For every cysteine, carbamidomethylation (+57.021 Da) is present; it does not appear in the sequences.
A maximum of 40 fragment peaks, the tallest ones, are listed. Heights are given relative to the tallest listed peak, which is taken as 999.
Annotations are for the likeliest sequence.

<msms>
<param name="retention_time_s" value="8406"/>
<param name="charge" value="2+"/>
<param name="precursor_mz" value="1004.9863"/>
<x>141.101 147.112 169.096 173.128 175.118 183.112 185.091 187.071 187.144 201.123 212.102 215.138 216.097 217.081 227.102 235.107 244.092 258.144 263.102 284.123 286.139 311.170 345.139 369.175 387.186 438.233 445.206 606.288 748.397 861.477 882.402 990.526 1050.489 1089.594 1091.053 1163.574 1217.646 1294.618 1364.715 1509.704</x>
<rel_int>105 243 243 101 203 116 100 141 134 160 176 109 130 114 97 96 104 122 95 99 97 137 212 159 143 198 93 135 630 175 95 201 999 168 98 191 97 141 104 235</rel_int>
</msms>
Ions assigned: 147.112: y1 | 606.288: y5 | 882.402: y7 | 1050.489: y9 | 1163.574: y10 | 1294.618: y11 | 1509.704: y13 | 187.071: b2 | 286.139: b3 | 387.186: b4 | 369.175: b4-18 | 258.144: a3 | 445.206: PAFE internal
Assignment: GEVTLSQMIPAFEAECVK
Reliability: firm
PTMs: only the fixed ones | Molecular formula: C87H141N21O29S2 | Calculated mass: 2007.9645 Da | Error: -3.2 ppm | Matched intensity: 40% | Bonds covered: 10 of 17 | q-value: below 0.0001 | Measured neutral mass: 2007.958 Da | Residues whose order the peaks leave open: G1-E2, S6-Q7, P10-A11, F12-E13, A14-V17

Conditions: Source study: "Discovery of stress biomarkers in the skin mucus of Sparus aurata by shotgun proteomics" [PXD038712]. The sample was sourced from Sparus aurata. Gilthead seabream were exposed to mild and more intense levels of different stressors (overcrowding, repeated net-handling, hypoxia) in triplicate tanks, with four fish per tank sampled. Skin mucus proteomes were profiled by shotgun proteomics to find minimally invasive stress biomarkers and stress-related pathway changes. The sample was digested using trypsin. MS instrument: Q Exactive.